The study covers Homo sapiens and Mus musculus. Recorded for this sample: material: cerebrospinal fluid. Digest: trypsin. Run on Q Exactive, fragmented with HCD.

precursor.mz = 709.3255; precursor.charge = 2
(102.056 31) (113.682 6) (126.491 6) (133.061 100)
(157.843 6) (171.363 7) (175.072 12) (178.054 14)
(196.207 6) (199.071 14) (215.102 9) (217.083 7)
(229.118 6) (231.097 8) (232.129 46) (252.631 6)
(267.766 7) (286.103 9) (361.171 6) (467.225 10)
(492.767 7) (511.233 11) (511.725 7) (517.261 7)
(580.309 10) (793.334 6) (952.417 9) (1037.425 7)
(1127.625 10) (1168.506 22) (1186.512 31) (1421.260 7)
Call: ISHELESSSSEVN, 0.90
Mods: none | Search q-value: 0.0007 | Protein match: Osteopontin (Spp1, P10923) | Order not fixed by the main ion series: I1-E4, E6-S10
Interpreted peaks:
(102.056 31)(imm(E)) (113.682 6)(?) (126.491 6)(?) (133.061 100)(y1)
(157.843 6)(?) (171.363 7)(?) (175.072 12)(int SS) (178.054 14)(?)
(196.207 6)(?) (199.071 14)(int ES-18) (215.102 9)(y2-17) (217.083 7)(int ES)
(229.118 6)(int EV) (231.097 8)(?) (232.129 46)(y2) (252.631 6)(?)
(267.766 7)(?) (286.103 9)(?) (361.171 6)(y3) (467.225 10)(b4)
(492.767 7)(?) (511.233 11)(?) (511.725 7)(?) (517.261 7)(?)
(580.309 10)(b5) (793.334 6)(?) (952.417 9)(?) (1037.425 7)(?)
(1127.625 10)(?) (1168.506 22)(b11-18) (1186.512 31)(b11) (1421.260 7)(?)